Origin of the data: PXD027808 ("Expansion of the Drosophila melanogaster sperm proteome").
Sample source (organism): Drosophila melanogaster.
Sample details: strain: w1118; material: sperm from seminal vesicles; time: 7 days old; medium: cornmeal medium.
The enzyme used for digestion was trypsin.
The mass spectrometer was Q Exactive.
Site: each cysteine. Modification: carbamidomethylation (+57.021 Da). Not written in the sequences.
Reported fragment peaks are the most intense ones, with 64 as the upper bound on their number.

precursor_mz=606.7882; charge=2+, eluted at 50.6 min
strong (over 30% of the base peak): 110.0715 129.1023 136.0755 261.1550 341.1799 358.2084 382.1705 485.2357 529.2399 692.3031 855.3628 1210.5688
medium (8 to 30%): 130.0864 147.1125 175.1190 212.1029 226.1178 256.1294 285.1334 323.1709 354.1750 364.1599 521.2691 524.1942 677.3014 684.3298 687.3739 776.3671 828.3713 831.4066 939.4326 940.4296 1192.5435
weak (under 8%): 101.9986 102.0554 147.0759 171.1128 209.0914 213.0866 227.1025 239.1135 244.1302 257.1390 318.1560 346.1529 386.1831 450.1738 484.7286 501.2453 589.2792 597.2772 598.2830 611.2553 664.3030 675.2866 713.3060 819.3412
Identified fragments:
- 110.0715: imm H
- 129.1023: y1-H2O
- 130.0864: y1-NH3
- 136.0755: imm Y
- 147.1125: y1
- 212.1029: int(PN)
- 227.1025: b2-H2O
- 239.1135: int(TH)
- 244.1302: y2-NH3
- 257.1390: int(HF-CO)
- 261.1550: y2
- 285.1334: int(HF)
- 341.1799: y3-NH3
- 354.1750: a3
- 358.2084: y3
- 364.1599: b3-H2O
- 382.1705: b3
- 386.1831: int(THF)
- 484.7286: y7 2+
- 501.2453: a4
- 521.2691: y4
- 529.2399: b4
- 611.2553: int(HFYY)
- 664.3030: a5
- 684.3298: y5
- 692.3031: b5
- 831.4066: y6
- 855.3628: b6
Call: (ac)-TTHFYYPNK
Posterior probability: 99%
Mods: acetylation on the N-terminus | Error: +0.6 ppm | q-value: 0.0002 | Observed mass: 1211.562 Da